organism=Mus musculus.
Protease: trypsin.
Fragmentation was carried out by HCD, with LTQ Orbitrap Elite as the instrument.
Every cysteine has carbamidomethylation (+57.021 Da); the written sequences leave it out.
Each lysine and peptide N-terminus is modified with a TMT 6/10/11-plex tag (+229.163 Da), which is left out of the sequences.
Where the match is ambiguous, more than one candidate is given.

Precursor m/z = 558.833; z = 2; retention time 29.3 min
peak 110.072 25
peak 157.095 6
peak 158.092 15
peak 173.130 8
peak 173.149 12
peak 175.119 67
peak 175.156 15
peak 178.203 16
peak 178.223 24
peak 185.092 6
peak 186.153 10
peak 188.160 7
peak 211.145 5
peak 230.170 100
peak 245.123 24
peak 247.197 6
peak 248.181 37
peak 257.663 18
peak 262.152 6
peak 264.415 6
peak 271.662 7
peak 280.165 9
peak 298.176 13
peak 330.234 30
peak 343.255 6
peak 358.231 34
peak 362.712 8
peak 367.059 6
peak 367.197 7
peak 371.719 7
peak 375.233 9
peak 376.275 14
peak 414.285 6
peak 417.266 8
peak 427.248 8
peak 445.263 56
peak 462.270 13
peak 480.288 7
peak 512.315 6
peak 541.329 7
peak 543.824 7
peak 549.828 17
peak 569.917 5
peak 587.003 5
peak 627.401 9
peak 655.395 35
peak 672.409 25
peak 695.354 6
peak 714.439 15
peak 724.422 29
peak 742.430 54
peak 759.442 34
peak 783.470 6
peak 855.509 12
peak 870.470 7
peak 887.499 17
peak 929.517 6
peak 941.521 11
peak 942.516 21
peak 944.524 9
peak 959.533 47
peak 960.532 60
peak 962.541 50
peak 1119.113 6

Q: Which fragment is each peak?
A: y1+ = 175.12; y2+ = 262.15; y3+ = 375.23; y4+ = 462.27; y6+ = 672.41; y7+ = 759.44; b1+ = 358.23; b2+ = 445.26; b4+ = 655.40; b5+ = 742.43; b6+ = 855.51; y1-NH3+ = 158.09; y2-NH3+ = 245.12; b2-H2O+ = 427.25; b5-H2O+ = 724.42; a1+ = 330.23; a2+ = 417.27; a4+ = 627.40; a5+ = 714.44; parent-H2O++ = 549.83; SP internal = 185.09; PL internal = 211.15; SPL-H2O internal = 280.17; SPL internal = 298.18; whole tag = 230.17

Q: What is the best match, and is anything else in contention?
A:
- QSPLSLSR	0.99

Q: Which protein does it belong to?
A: 2-oxoglutarate dehydrogenase complex component E1 (Ogdh, Q60597), residues 94 to 101.